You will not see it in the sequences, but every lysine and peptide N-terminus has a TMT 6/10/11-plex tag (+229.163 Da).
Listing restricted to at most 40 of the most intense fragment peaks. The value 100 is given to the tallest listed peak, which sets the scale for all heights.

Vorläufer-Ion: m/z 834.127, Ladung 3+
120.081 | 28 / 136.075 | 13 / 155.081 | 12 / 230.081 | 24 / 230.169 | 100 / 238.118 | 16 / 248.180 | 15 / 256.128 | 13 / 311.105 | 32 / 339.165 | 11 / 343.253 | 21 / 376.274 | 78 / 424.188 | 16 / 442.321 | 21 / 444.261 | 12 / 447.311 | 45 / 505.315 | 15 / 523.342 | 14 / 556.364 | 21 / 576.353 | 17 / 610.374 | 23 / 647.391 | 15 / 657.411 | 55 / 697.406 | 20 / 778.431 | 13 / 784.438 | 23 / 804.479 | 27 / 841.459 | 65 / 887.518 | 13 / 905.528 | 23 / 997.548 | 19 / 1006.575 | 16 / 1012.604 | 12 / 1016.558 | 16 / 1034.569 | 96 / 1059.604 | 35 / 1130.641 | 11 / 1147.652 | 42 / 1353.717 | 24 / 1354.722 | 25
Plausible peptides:
  IVNTFTEIPGTTGVGSSYAK - very strong
Formula: C107[13C]8H184N24[15N]2O35
Calculated monoisotopic mass: 2499.3626 Da
Intensity explained: 78%
Bond coverage: 15 of 19
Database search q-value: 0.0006
Organism: Drosophila melanogaster
Interpreted peaks: imm F = 120.081; imm Y = 136.075; internal PG = 155.081; cleaved tag = 230.169; internal PGT-H2O = 238.118; internal PGT = 256.128; b1 = 343.253; y1 = 376.274; b2 = 442.321; y2 = 447.311; b3 = 556.364; y3 = 610.374; b4 = 657.411; y4 = 697.406; y5 = 784.438; b5 = 804.479; y6 = 841.459; b6-H2O = 887.518; b6 = 905.528; y8 = 997.548; a7 = 1006.575; b7-H2O = 1016.558; b7 = 1034.569; b8 = 1147.652; y12 = 1353.717; y12 iso1 = 1354.722

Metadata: Sample source (organism): Drosophila melanogaster. The sample: run type: fraction series; strain: w1118; material: thorax (skeletal muscle), male; mixed conditions: age 1 week and 8 weeks; fraction: 4. Enzyme used for proteolysis: trypsin. Instrument: Orbitrap Fusion, HCD.